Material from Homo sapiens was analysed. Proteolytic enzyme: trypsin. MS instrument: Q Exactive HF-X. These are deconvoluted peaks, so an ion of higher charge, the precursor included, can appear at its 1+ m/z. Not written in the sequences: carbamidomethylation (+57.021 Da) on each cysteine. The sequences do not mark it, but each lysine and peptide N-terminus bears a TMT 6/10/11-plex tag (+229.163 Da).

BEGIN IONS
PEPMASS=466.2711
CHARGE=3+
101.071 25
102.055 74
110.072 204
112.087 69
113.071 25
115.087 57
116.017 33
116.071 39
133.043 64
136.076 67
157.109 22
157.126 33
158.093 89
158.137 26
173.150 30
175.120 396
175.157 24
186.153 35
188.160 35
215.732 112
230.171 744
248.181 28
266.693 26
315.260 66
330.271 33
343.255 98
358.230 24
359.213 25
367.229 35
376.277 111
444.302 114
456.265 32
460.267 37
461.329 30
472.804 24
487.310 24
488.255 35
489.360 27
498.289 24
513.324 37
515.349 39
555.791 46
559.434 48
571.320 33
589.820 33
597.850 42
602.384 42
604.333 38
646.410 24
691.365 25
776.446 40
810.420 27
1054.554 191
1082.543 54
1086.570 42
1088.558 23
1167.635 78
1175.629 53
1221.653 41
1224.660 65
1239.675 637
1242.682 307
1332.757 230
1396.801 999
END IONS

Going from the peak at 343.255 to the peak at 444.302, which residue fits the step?
The step is 101.047; threonine (T) has residue mass 101.048 and matches it.

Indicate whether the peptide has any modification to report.
Nope.

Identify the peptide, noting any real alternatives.
1) ITCSSSKR, probability 99%

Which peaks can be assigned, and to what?
m/z 112.087: Imm-R-NH3
m/z 133.043: Imm-C(cam)
m/z 157.109: y1-H2O
m/z 158.093: y1-NH3
m/z 175.120: y1
m/z 230.171: tag ion
m/z 266.693: y2++
m/z 315.260: a1
m/z 343.255: b1
m/z 444.302: b2
m/z 460.267: p-H2O+++
m/z 515.349: y2-NH3
m/z 602.384: y3-NH3
m/z 604.333: b3
m/z 691.365: b4
m/z 776.446: y5-NH3
m/z 1054.554: y7
m/z 1396.801: p

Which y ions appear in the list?
y1, y2 and y7.

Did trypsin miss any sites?
n = 1; after K7.

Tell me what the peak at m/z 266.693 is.
Ion y2++ is the peak at m/z 266.693: the last 2 residues (KR), charge 2+.